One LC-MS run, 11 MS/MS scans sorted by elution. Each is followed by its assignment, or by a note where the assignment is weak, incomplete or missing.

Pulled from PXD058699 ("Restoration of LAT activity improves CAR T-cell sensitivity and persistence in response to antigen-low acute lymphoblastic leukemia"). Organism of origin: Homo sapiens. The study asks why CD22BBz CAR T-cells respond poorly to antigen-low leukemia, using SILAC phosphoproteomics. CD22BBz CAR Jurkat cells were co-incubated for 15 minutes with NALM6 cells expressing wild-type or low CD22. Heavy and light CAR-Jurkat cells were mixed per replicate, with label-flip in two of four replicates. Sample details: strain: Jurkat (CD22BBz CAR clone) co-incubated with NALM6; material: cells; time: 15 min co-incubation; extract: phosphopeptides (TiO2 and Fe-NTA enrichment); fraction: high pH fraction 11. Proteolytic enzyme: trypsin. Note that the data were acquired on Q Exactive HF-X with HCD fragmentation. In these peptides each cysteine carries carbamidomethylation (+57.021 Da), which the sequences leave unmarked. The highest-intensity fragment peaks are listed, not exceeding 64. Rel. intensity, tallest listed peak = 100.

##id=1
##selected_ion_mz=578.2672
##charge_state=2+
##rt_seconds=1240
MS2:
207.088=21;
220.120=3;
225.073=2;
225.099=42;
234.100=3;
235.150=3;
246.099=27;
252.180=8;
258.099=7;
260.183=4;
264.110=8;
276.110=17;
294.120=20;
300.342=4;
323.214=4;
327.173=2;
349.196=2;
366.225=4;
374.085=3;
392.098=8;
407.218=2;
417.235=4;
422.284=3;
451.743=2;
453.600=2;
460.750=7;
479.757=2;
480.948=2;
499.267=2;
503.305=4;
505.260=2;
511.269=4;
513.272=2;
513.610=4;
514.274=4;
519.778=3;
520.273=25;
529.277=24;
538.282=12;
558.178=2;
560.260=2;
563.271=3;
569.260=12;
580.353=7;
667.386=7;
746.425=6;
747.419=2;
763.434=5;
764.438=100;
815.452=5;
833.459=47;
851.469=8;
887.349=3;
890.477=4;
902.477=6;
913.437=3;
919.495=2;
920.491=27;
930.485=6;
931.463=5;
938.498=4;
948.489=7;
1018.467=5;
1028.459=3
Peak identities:
y2 +AR(+6.02)	252.180
y3 +A	323.214
y4 +V	422.284
y6 +GT	580.353
y7 +S	667.386
y8 +P	764.438
y10 +SS(+79.97)	1018.467
b2 +HS	225.099
b3 +S(+79.97)	392.098
y2-NH3	235.150
y8-H2O	746.425
y8-NH3	747.419
y9-H3PO4	833.459
y9-H2O	913.437
y9-H3PO4++	417.235
y10-H3PO4	920.491
y10-H3PO4++	460.750
b2-H2O	207.088
b3-H3PO4	294.120
b3-H2O	374.085
b5-H2O	558.178
prec-H3PO4++	529.277
prec-H2O++	569.260
int PSGTVA	513.272
Sequence: HSS(+79.97)PSGTVAAR(+6.02)
Chance of being right: 98%
Modified residues: phosphorylation on S3 and a heavy SILAC label on R11
Intensity explained: 63%
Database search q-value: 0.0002
Residues the ladder does not order: G6-T7, A10-R11

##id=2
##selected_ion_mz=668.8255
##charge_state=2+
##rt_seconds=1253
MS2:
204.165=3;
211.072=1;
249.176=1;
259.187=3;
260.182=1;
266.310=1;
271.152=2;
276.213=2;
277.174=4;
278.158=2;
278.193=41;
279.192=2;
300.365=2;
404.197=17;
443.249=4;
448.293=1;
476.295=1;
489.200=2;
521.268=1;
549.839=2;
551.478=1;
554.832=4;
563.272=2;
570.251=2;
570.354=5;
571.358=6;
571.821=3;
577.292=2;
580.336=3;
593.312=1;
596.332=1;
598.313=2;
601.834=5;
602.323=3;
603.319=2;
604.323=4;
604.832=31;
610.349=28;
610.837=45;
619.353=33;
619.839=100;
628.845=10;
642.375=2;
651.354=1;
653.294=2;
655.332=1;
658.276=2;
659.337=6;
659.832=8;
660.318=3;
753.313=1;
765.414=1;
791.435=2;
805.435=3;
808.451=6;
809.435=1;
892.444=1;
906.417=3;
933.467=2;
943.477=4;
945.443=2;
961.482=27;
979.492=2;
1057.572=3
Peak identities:
y2 +PR(+6.02)	278.193
b2 +IR(+6.02)	276.213
b4 +AE	476.295
b8	805.435
b9 +S	892.444
y2-H2O	260.182
b2-NH3	259.187
b10-H3PO4	961.482
b11-NH3++	570.251
prec-H3PO4++	619.839
prec-NH3++	660.318
Sequence: IR(+6.02)AENGTGSS(+79.97)PR(+6.02)
Chance of being right: 40%

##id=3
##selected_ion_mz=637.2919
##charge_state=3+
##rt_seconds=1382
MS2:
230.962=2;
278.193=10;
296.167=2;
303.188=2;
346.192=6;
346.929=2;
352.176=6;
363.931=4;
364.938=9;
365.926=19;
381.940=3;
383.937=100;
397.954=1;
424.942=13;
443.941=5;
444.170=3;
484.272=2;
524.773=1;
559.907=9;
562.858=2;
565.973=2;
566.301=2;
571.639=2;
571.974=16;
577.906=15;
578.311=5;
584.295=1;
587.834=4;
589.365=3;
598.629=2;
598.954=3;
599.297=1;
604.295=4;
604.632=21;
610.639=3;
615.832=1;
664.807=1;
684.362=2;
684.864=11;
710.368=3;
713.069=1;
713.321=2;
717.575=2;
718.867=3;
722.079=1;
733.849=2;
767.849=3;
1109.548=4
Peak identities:
y2 +PR(+6.02)	278.193
y13++	733.849
b4	444.170
b6++ +PR(+6.02)	352.176
b13++	664.807
y4-H3PO4	484.272
y6-H3PO4	710.368
y11-H3PO4	1109.548
y13-H3PO4++	684.864
b4-H3PO4	346.192
b6-H3PO4++	303.188
b15-H3PO4++	767.849
prec-H3PO4+++	604.632
Sequence: GGR(+6.02)S(+79.97)PR(+6.02)PGSSAPEHS(+79.97)PR(+6.02)
Chance of being right: 90%
Modified residues: a heavy SILAC label on R3, phosphorylation on S4, a heavy SILAC label on R6, phosphorylation on S15 and a heavy SILAC label on R17
Intensity explained: 23%
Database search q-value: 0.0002
Residues the ladder does not order: G1-S4, P5-R6, P7-E13, H14-S15, P16-R17

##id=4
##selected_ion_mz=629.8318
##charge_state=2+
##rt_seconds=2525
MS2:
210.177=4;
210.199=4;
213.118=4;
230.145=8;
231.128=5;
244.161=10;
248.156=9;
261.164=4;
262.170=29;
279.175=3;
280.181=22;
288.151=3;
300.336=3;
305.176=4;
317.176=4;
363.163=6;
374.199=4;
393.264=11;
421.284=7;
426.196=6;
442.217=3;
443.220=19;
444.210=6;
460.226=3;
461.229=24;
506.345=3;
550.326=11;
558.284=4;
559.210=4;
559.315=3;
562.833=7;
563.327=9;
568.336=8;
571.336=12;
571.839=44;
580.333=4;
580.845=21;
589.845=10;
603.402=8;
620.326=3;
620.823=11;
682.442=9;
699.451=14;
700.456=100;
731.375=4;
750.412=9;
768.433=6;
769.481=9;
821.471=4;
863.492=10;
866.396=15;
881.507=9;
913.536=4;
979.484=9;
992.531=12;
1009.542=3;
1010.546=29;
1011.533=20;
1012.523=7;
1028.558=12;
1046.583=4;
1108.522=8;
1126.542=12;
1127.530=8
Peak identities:
y2 +EK(+4.03)	280.181
y3 +L	393.264
y4 +L	506.345
y5 +P	603.402
y6 +P	700.456
y10	1126.542
b2 +K(+4.03)D	248.156
b3 +G	305.176
b5 +SS(+79.97)	559.210
b8 +PPL	866.396
b9 +L	979.484
b10 +E	1108.522
y2-H2O	262.170
y6-H2O	682.442
y7-H3PO4	769.481
y9-H3PO4	913.536
y10-H3PO4	1028.558
b2-H2O	230.145
b2-NH3	231.128
b3-NH3	288.151
b4-H2O	374.199
b5-H3PO4	461.229
b6-H3PO4	558.284
b9-H3PO4	881.507
b10-H3PO4	1010.546
prec-H3PO4++	580.845
prec-H2O++	620.823
int PPLL	421.284
int PPLLE	550.326
Sequence: K(+4.03)DGSS(+79.97)PPLLEK(+4.03)
Chance of being right: 90%
Also possible: K(+4.03)DGS(+79.97)SPPLLEK(+4.03), 10%
Same sequence; the site is what is uncertain.
Modified residues: a SILAC label on K1, phosphorylation on S5 and a SILAC label on K11
Intensity explained: 60%
Residues the ladder does not order: S4-S5

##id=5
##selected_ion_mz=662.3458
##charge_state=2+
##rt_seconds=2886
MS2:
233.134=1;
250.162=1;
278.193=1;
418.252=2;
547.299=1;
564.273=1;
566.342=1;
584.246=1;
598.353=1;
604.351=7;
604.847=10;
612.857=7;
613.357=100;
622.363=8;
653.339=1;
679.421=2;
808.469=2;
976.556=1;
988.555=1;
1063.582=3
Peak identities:
y5	566.342
y6 +L	679.421
y7 +E	808.469
b2 +R(+6.02)S	250.162
y9-H3PO4	976.556
y10-H3PO4	1063.582
b2-NH3	233.134
b4-H3PO4	418.252
b5-H3PO4	547.299
b9-H3PO4	988.555
prec-H3PO4++	613.357
prec-H2O++	653.339
Sequence: R(+6.02)SVS(+79.97)ELSLQGR(+6.02)
Chance of being right: 95%
Modified residues: a heavy SILAC label on R1, phosphorylation on S4 and a heavy SILAC label on R11
Intensity explained: 76%
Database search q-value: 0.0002
Residues the ladder does not order: R1-S2, V3-S4, S7-R11

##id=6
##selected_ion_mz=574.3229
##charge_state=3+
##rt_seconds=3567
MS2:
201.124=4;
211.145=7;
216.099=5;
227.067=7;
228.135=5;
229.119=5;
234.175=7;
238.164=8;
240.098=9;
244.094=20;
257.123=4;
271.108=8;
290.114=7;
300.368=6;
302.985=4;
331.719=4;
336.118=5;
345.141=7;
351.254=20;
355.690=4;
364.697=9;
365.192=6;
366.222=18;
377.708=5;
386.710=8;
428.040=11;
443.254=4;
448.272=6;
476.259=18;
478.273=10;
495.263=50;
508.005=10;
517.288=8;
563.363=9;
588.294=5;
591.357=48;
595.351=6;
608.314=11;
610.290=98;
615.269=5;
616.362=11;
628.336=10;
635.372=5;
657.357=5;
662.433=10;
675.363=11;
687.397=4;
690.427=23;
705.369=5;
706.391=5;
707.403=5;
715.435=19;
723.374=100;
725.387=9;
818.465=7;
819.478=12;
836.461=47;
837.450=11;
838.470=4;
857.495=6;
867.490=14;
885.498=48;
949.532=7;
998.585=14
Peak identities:
y2 +GR(+6.02)	238.164
y3 +Q	366.222
y4 +E	495.263
y5 +D	610.290
y6 +L	723.374
y7 +I	836.461
y8 +L	949.532
b2 +DQ	244.094
b3 +T	345.141
b6 +K(+4.03)PT	675.363
b7++ +P	386.710
b8 +L	885.498
b8++	443.254
b9 +I	998.585
y6-H2O	705.369
b2-NH3	227.067
b6-H2O	657.357
b7-H2O++	377.708
b8-H2O	867.490
a2	216.099
int LD-CO	201.124
int PL	211.145
int LD	229.119
int TK(+4.03)	234.175
Sequence: DQTK(+4.03)PTPLILDEQGR(+6.02)
Chance of being right: 99%
Modified residues: a SILAC label on K4 and a heavy SILAC label on R15
Intensity explained: 57%
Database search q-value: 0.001
Residues the ladder does not order: D1-Q2, K4-T6, G14-R15

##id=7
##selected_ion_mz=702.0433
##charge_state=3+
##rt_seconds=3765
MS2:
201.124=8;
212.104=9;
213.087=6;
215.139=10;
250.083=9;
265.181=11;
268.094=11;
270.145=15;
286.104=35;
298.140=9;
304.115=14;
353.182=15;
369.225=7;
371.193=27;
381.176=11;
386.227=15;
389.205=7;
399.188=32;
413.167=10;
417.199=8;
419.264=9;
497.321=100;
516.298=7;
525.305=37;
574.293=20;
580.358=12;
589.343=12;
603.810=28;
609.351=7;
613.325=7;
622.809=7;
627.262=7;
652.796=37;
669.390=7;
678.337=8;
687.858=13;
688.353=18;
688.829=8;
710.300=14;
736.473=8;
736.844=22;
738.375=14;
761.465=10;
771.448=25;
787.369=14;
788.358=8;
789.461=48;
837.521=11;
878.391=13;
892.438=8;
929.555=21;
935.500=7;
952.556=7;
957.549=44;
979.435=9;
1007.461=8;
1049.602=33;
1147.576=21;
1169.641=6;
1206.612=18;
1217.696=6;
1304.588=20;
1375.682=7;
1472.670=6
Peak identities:
y8	935.500
y10 +PD	1147.576
y10++	574.293
b5	589.343
b7 +LS	789.461
b9 +PA	957.549
b11 +PD	1169.641
y7-H3PO4	736.473
y8-H3PO4	837.521
y8-H3PO4++	419.264
y9-H3PO4	952.556
y10-H3PO4	1049.602
y10-H3PO4++	525.305
y12-H3PO4	1217.696
y12-H3PO4++	609.351
b7-H2O	771.448
b7-H2O++	386.227
a7	761.465
a9	929.555
prec-H3PO4+++	669.390
int SPAP	353.182
int PAPD	381.176
Sequence: R(+6.02)ELPSLSPAPDTGLS(+79.97)PSK(+4.03)R(+6.02)
Chance of being right: 60%
Also possible: R(+6.02)ELPSLSPAPDTGLSPS(+79.97)K(+4.03)R(+6.02), 25%
Same sequence; the site is what is uncertain.

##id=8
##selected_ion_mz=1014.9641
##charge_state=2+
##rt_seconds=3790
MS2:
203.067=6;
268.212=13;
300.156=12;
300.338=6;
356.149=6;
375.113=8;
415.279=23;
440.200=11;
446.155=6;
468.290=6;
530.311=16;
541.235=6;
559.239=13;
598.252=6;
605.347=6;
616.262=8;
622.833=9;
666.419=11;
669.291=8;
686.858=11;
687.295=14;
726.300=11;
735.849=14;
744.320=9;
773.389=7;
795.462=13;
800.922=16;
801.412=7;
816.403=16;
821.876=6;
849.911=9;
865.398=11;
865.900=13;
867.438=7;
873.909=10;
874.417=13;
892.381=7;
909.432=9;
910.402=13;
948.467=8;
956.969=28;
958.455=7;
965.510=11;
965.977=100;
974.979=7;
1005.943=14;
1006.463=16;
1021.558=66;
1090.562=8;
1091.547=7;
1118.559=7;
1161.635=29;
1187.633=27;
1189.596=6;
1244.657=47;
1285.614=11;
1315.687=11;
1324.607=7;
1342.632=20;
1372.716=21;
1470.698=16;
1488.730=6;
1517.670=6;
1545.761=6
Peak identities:
y4	468.290
y5 +H	605.347
y9	965.510
y11 +PV	1161.635
y12 +T(+79.97)	1342.632
y15++ +PCV	849.911
y9-NH3	948.467
y12-H3PO4	1244.657
y12-H3PO4++	622.833
y15-H3PO4++	800.922
prec-H3PO4++	965.977
prec-H2O++	1005.943
prec-NH3++	1006.463
Sequence: ENSPCVT(+79.97)PVSTATHSLSR(+6.02)
Chance of being right: 80%

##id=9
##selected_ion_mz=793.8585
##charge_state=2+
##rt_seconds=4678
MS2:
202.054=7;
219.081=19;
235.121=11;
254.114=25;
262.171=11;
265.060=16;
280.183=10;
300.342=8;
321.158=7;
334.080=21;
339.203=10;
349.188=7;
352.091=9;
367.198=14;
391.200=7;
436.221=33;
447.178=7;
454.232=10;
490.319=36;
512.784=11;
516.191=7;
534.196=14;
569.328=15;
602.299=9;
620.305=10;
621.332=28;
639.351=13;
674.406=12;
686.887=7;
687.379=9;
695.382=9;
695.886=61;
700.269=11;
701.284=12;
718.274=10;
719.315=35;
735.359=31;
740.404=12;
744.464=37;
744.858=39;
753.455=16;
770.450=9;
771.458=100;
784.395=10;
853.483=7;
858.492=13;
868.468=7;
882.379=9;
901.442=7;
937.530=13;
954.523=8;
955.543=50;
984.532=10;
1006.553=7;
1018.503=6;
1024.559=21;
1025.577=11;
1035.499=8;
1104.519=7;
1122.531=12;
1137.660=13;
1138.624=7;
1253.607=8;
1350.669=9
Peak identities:
y2 +EK(+4.03)	280.183
y4 +PL	490.319
y6 +PS	674.406
y7 +P	771.458
y8 +S	858.492
y9 +P	955.543
b2 +S(+79.97)P	265.060
b3 +S	352.091
y2-H2O	262.171
y9-H2O	937.530
y10-H3PO4	1024.559
y10-H3PO4++	512.784
y11-H3PO4	1137.660
y11-H3PO4++	569.328
b3-H3PO4	254.114
b3-H2O	334.080
b4-H3PO4	367.198
b5-H3PO4	534.196
Sequence: S(+79.97)PSLS(+79.97)PSPPSPLEK(+4.03)
Chance of being right: 98%
Modified residues: phosphorylation on S1, phosphorylation on S5 and a SILAC label on K14
Intensity explained: 39%
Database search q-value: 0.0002
Residues the ladder does not order: S1-P2, L4-S5, P9-S10, P11-L12, E13-K14

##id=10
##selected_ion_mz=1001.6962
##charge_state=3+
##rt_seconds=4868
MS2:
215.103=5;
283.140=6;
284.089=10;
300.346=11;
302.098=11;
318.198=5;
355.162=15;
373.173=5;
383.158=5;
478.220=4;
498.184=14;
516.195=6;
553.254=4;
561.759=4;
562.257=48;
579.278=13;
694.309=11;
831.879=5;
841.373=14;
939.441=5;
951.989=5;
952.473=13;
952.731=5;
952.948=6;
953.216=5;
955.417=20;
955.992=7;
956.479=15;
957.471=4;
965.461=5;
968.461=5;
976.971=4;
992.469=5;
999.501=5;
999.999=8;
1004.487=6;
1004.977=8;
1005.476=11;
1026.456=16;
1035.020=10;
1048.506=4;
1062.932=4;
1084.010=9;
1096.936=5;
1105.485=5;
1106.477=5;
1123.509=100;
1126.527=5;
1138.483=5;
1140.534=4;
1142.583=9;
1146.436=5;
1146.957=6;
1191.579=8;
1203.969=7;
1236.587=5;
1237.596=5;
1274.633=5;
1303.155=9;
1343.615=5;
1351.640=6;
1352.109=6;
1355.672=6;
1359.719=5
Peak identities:
y2 +HR(+6.02)	318.198
y4 +TC	579.278
y5 +D	694.309
y6 +F	841.373
y7 +N	955.417
y8 +A	1026.456
y9 +P	1123.509
y9++	562.257
y10 +L	1236.587
b3 +EGD	302.098
b5 +VD	516.195
y9-H2O	1105.485
y9-NH3	1106.477
y9-H2O++	553.254
b3-H2O	284.089
b4-H2O	383.158
b5-H2O	498.184
int DV	215.103
int PAN	283.140
y10 M+1	1237.596
Sequence: EGDVDVS(+79.97)DS(+79.97)DDEDDNLPANFDTCHR(+6.02)
Chance of being right: 90%
Modified residues: phosphorylation on S7, phosphorylation on S9 and a heavy SILAC label on R25
Intensity explained: 52%
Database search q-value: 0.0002
Residues the ladder does not order: E1-D3, V4-D5, V6-N15, T22-C23, H24-R25

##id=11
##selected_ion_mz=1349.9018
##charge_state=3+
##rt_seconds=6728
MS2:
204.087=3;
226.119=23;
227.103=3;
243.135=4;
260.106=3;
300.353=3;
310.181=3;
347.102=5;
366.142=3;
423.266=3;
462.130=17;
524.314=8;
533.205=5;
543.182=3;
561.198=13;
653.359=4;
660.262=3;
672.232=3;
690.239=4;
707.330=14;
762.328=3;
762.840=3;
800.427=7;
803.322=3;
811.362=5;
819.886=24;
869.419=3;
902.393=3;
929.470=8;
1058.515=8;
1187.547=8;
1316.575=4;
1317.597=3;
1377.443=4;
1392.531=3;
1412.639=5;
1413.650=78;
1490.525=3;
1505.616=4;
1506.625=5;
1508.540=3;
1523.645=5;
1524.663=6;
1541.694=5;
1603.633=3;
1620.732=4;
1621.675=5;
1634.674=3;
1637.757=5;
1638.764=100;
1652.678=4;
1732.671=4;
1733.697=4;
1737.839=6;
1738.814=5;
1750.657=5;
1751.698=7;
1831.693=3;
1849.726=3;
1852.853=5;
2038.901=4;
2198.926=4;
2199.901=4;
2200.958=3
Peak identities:
y2 +ER(+6.02)	310.181
y3 +I	423.266
y4 +T	524.314
y5 +E	653.359
y6 +F	800.427
y7 +E	929.470
y8 +E	1058.515
y9 +E	1187.547
y11 +PE	1413.650
y11++	707.330
y12 +Q	1541.694
y13 +P	1638.764
y13++	819.886
y14 +V	1737.839
y14++	869.419
y15 +D	1852.853
y17 +GE	2038.901
y18 +C	2198.926
b12	1508.540
b14 +LE	1750.657
b15 +V	1849.726
y12-NH3	1524.663
y12-NH3++	762.840
y13-H2O	1620.732
y13-NH3++	811.362
b11-H2O	1377.443
b12-H2O	1490.525
b13-H3PO4	1523.645
b13-H3PO4++	762.328
b14-H3PO4	1652.678
b14-H2O	1732.671
b15-H2O	1831.693
int PQ	226.119
int PE	227.103
int LE	243.135
int VC	260.106
int CGE	347.102
int CGED	462.130
Sequence: EDEEM(+15.99)K(+4.03)TDS(+79.97)DDLLEVCGEDVPQPEEEEFETIER(+6.02)
Chance of being right: 55%
Also possible: EDEEM(+15.99)K(+4.03)T(+79.97)DSDDLLEVCGEDVPQPEEEEFETIER(+6.02), 45%
Same sequence; the site is what is uncertain.